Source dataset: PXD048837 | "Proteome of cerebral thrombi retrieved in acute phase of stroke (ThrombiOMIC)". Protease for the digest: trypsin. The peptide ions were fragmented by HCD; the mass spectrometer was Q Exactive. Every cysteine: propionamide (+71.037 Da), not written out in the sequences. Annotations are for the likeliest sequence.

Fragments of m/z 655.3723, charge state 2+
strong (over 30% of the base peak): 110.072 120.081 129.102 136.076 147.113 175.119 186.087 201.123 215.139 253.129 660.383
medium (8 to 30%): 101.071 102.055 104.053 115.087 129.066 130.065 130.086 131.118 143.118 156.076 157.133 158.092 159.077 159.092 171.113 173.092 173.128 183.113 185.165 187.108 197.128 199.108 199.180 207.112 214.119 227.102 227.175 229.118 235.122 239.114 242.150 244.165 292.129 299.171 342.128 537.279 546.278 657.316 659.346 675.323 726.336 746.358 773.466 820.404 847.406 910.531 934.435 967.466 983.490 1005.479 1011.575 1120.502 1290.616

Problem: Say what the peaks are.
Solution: imm. H (110.072), imm. F (120.081), a2 (158.092), y1 (175.119), b2 (186.087), internal AGI (242.150), b3 (299.171), b5 (537.279), y6 (660.383), y7 (773.466), y8 (910.531), y9 (1011.575)

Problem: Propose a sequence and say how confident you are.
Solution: NAITHLPAGIFR (prob. 99%)

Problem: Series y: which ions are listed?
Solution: y1, y6, y7, y8 and y9.

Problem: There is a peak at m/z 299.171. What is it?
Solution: Assignment for m/z 299.171: b3, i.e. the first 3 residues (NAI), charge 1+.

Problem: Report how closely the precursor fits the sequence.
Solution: The deviation from the calculated m/z of 655.3724 is -0.2 ppm.

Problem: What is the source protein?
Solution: Carboxypeptidase N subunit 2 (CPN2, P22792), residues 323 to 334.